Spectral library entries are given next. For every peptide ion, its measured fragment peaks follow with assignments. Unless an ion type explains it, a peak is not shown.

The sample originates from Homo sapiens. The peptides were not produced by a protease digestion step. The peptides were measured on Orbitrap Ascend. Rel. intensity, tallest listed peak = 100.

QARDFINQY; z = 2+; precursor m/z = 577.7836
120.081 46 imm F
136.076 67 imm Y
182.081 55 y1
292.130 25 y2-H2O
293.114 45 y2-NH3
310.141 16 y2
414.212 26 b7-H2O++
423.218 21 b7++
424.184 15 y3
601.275 34 b5-NH3
618.298 28 b5
703.390 22 a6
714.359 49 b6-NH3
731.383 100 b6
828.401 22 b7-NH3
845.424 77 b7
955.461 28 y7
973.490 17 b8
Estimated confidence: 99%